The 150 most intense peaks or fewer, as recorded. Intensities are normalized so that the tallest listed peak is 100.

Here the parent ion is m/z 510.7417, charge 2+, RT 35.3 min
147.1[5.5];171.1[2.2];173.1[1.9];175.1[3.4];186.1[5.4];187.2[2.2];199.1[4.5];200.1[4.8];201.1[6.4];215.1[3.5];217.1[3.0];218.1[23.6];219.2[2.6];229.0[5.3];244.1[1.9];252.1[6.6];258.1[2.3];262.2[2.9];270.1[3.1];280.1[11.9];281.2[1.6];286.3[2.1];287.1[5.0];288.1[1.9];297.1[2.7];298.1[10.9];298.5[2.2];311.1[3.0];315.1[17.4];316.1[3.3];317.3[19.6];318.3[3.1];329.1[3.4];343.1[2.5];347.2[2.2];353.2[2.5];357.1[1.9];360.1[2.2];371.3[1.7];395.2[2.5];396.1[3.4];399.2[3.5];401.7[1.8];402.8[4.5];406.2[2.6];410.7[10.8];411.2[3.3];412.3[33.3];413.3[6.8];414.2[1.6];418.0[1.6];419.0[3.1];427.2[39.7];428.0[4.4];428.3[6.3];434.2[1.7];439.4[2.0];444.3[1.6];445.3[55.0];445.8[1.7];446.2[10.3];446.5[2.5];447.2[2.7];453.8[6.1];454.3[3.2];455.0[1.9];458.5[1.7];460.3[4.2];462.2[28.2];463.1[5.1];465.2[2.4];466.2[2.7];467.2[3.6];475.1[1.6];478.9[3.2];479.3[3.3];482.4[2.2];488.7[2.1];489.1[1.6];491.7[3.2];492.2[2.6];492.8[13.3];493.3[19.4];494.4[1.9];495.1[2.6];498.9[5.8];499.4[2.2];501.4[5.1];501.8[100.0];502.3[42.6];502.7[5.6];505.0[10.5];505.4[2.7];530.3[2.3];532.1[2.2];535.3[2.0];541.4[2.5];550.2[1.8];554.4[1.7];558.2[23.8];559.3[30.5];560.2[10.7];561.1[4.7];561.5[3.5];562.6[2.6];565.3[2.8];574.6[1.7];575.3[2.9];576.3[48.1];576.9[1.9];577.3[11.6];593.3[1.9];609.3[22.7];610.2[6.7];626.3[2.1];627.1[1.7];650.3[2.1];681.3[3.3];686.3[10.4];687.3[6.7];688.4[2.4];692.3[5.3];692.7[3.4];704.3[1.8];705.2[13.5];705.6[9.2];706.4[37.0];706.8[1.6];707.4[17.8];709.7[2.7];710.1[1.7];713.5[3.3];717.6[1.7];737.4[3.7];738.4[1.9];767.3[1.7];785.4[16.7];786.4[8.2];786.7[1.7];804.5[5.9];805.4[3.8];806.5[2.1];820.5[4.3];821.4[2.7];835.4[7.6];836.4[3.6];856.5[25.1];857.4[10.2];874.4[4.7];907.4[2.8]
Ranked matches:
- GGAEFM(ox)PPAK (prob. 99%)
Elemental formula: C45H69N11O14S; Calculated mass: 1019.4746 Da; Precursor error: -5.6 ppm; Bonds covered: 6 of 9; Taxon: Prymnesium parvum; Order not shown by the fragments: G1-A3
Ion assignments:
147.1	y1
186.1	b3
200.1	y2-H2O
201.1	y2-NH3
218.1	y2
280.1	y5++
287.1	a4
298.1	y3-NH3 or b4-NH3
315.1	b4 or y3
395.2	y4-NH3
412.3	y4
413.3	y4 iso1
462.2	b5
463.1	b5 iso1
501.8	p-H2O++
559.3	y5
560.2	y5 iso1
609.3	b6
610.2	b6 iso1
706.4	y6
785.4	b8-H2O
786.4	b8-H2O iso1
835.4	y7
836.4	y7 iso1
874.4	b9

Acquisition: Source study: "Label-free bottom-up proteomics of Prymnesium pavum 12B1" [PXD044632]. This sample is of Prymnesium parvum origin. enzyme=trypsin. MS2 spectra: CID, acquired on Orbitrap Fusion. Expect fragment mass errors of up to 0.5 m/z.